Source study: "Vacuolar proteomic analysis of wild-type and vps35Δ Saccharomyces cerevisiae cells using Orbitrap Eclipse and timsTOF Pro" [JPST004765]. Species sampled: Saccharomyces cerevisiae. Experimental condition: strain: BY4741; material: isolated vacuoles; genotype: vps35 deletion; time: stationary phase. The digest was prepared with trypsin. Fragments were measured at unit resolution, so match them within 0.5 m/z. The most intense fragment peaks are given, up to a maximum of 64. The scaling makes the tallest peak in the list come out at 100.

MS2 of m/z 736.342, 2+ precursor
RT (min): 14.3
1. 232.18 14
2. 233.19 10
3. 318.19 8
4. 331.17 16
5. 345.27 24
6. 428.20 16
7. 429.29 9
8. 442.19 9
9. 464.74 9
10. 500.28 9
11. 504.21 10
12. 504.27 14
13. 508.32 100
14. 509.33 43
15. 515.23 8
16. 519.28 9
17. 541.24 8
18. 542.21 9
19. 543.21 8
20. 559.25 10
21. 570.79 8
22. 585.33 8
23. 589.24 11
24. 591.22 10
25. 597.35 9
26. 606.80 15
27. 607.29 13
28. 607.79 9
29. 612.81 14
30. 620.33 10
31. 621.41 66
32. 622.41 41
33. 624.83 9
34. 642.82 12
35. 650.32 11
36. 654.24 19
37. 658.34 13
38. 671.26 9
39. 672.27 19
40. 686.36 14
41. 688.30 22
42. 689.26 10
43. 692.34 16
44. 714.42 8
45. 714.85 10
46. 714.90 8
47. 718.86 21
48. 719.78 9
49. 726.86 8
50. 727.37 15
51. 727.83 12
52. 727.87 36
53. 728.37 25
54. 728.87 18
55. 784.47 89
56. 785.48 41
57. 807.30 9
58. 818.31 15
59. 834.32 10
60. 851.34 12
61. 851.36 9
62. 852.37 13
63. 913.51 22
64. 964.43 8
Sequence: TGGDNNEYIYIGR
Match confidence: 99%
Mods: none
Chemical formula: C63H94N18O23
Monoisotopic mass: 1470.6739 Da
Share of listed intensity explained: 49%
Organism: Saccharomyces cerevisiae
Neutral mass: 1470.669 Da
Fragment assignments:
232.18: y2
331.17: b4
345.27: y3
428.20: b5-NH3
508.32: y4
509.33: y4 M+1
541.24: b6-H2O
542.21: b6-NH3
559.25: b6
621.41: y5
671.26: b7-NH3
688.30: b7
689.26: b7 M+1
727.37: prec-H2O(2+)
784.47: y6
785.48: y6 M+1
834.32: b8-NH3
851.34: b8
913.51: y7
964.43: b9